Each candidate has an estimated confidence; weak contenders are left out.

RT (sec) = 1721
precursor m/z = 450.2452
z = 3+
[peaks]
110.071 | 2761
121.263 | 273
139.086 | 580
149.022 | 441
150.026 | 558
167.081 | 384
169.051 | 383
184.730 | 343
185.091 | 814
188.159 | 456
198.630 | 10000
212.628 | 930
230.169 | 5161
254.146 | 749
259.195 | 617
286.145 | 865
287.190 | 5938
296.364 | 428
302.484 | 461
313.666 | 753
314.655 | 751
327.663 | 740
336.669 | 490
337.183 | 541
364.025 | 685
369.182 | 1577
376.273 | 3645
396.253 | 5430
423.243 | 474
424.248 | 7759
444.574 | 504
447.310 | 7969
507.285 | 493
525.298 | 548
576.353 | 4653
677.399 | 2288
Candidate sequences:
  [TMT6plex]-GHM[Oxidation]TTEAK[TMT6plex] [0.99]
Modifications: a TMT 6/10/11-plex tag on the N-terminus, oxidation on M3 and a TMT 6/10/11-plex tag on K8 | Molecular formula: C51[13C]8H99N13[15N]2O18S | Calculated monoisotopic mass: 1347.7222 Da | Mass error: -6.3 ppm | Explained intensity: 70% | Backbone bonds with an ion: 7 of 7 | Residues the ladder does not order: none
Annotation:
* 110.071 = imm H
* 212.628 = b2²⁺
* 230.169 = intact tag
* 259.195 = a1
* 286.145 = b3²⁺
* 287.190 = b1
* 327.663 = b4-H2O²⁺
* 336.669 = b4²⁺
* 376.273 = y1
* 396.253 = a2
* 424.248 = b2
* 444.574 = prec-NH3³⁺
* 447.310 = y2
* 507.285 = b3-CH4SO
* 576.353 = y3
* 677.399 = y4

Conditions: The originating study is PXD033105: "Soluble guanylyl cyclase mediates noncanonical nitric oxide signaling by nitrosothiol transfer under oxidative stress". Species in the dataset: Mus musculus and Rattus norvegicus. Protease used: trypsin. MS used: Q Exactive HF.